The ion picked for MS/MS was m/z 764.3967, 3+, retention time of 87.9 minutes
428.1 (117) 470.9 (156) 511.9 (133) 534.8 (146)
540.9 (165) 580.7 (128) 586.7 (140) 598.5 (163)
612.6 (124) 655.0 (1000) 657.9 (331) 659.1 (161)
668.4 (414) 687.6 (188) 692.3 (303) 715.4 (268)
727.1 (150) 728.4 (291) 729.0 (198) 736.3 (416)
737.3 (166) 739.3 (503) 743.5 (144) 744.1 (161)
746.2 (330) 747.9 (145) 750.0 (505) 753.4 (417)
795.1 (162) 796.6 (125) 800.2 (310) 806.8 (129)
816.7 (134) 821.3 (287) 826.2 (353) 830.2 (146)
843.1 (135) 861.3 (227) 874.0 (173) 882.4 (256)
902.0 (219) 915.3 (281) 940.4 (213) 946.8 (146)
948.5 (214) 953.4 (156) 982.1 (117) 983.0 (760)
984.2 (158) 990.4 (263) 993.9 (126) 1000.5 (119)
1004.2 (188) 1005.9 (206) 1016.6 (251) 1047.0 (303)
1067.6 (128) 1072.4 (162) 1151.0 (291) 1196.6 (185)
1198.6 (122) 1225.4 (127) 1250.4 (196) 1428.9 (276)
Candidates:
* (cam)-LLVDSQLLQQLYQDSDDLK - 30%
Measured neutral mass: 2290.168 Da
Annotation:
598.5 → b10^2
612.6 → y10^2
655.0 → b11^2
692.3 → y6
736.3 → b12^2
800.2 → b13^2
826.2 → b7
983.0 → y8
1004.2 → y17^2
1016.6 → b17^2
1067.6 → b9

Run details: Enzymatic digestion was performed using trypsin. Fragmentation type: CID. Expect fragment mass errors of up to 0.5 m/z.